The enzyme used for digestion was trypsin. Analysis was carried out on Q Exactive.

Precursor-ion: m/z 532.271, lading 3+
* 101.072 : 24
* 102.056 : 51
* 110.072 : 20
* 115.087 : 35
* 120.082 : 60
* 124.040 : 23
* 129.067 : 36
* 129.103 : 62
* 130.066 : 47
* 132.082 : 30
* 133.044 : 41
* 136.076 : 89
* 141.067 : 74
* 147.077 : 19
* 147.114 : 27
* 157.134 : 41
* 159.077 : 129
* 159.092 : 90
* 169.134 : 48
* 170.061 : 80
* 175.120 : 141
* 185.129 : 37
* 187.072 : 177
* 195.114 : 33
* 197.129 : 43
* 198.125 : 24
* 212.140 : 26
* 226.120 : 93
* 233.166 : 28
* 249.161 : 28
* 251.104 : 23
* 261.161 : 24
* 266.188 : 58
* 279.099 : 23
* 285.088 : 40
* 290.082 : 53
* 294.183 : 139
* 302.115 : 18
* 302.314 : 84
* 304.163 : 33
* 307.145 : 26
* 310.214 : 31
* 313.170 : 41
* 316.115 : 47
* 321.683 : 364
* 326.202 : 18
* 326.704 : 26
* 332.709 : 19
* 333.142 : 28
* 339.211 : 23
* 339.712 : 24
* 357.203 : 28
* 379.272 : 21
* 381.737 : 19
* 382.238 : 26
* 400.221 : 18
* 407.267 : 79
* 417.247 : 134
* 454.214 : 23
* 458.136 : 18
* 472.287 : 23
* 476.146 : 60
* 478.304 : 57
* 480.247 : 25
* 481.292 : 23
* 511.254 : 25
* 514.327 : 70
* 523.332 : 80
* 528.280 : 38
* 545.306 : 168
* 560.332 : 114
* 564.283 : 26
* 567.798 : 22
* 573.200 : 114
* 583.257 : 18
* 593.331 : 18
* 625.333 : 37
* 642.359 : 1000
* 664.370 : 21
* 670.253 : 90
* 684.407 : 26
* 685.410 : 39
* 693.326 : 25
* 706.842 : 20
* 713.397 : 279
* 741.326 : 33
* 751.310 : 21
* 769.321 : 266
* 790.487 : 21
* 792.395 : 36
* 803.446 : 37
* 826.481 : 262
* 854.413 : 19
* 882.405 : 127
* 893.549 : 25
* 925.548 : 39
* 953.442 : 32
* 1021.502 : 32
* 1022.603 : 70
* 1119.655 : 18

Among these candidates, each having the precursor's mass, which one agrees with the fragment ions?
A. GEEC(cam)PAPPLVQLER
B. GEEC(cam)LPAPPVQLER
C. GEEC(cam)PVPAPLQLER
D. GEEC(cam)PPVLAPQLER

The answer is D. b and y ions matched to peaks: 11 for A, 9 for B, 13 for C and 21 for D.

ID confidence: very high
Explained peaks:
* 175.120 = y1
* 304.163 = y2
* 417.247 = y3
* 545.306 = y4
* 642.359 = y5
* 321.683 = y5++
* 713.397 = y6
* 357.203 = y6++
* 826.481 = y7
* 925.548 = y8
* 1022.603 = y9
* 1119.655 = y10
* 560.332 = y10++
* 187.072 = b2
* 316.115 = b3
* 476.146 = b4
* 573.200 = b5
* 670.253 = b6
* 769.321 = b7
* 882.405 = b8
* 953.442 = b9
* 400.221 = y3-NH3
* 528.280 = y4-NH3
* 625.333 = y5-NH3
* 313.170 = y5-NH3++
* 458.136 = b4-H2O
* 751.310 = b7-H2O
* 159.077 = a2
* 741.326 = a7
* 854.413 = a8
* 157.134 = int(LA-CO)
* 169.134 = int(PV-CO)
* 185.129 = int(LA)
* 195.114 = int(PP)
* 197.129 = int(PV)
* 198.125 = int(PQ-CO)
* 226.120 = int(PQ)
* 290.082 = int(EC(cam))
* 294.183 = int(PPV)
* 310.214 = int(PVL)
* 407.267 = int(PPVL)
* 454.214 = int(C(cam)PPV)
* 478.304 = int(PPVLA)
* 101.072 = Q immonium
* 102.056 = E immonium
* 133.044 = C(cam) immonium